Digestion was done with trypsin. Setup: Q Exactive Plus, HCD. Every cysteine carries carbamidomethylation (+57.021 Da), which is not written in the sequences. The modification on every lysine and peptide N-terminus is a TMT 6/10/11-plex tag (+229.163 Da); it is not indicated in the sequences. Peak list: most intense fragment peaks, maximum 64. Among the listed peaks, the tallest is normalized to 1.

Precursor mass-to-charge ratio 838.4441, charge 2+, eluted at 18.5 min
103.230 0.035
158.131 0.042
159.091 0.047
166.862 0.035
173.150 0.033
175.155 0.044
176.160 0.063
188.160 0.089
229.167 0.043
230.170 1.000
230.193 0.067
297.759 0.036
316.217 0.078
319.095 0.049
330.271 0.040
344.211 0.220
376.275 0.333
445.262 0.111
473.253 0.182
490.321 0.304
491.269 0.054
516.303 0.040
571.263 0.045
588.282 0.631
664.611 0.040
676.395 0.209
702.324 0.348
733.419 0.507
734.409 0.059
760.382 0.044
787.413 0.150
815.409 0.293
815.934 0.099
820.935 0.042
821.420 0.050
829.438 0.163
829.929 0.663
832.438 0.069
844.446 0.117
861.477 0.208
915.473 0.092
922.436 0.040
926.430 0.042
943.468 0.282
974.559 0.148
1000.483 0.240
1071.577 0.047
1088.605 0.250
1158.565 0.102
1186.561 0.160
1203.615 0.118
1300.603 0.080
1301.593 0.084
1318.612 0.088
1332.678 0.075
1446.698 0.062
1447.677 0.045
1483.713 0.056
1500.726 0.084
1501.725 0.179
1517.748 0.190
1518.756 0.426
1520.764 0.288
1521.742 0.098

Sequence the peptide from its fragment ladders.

The uncharged mass of the precursor at m/z 838.4441 (2+) is 1674.874 Da.

Here is the y series, read from the C-terminus and starting from water plus a proton (19.018):
y1 376.275: +357.257 = K(+229.16)
y2 490.321: +114.046 = N
y3 676.395: +186.074 = W
y4 733.419: +57.024 = G
y5 861.477: +128.058 = Q
y6 974.559: +113.082 = L/I
y7 1088.605: +114.046 = N
y8 1203.615: +115.010 = D
Gap from the last y ion to MH+: 472.27 = a gap, perhaps D + Q, or E + N, or G + W, after taking off the terminal +229.16

b ladder as read from the N-terminus, with a proton (1.007) as the base:
b1 344.211: +343.204 = N with the terminal +229.16
b2 473.253: +129.042 = E
b3 588.282: +115.029 = D
b4 702.324: +114.042 = N
b5 815.409: +113.085 = L/I
b6 943.468: +128.059 = Q
b7 1000.483: +57.015 = G
b8 1186.561: +186.078 = W
b9 1300.603: +114.042 = N
Last b ion to MH+ minus water: 357.27 = K(+229.16)

The matched sequence, NEDNLQGWNK, has a theoretical mass of 1674.873 Da. Telling L from I takes more than these masses.

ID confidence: very strong, 99%
Fragment ions: 159.091 (W immonium), 230.170 (cleaved tag), 316.217 (a1), 344.211 (b1), 376.275 (y1), 445.262 (a2), 473.253 (b2), 490.321 (y2), 571.263 (b3-17), 588.282 (b3), 676.395 (y3), 702.324 (b4), 733.419 (y4), 787.413 (a5), 815.409 (b5), 829.438 (p-18^2+), 829.929 (p-17^2+), 844.446 (y5-17), 861.477 (y5), 915.473 (a6), 926.430 (b6-17), 943.468 (b6), 974.559 (y6), 1000.483 (b7), 1071.577 (y7-17), 1088.605 (y7), 1158.565 (a8), 1186.561 (b8), 1203.615 (y8), 1300.603 (b9), 1332.678 (y9)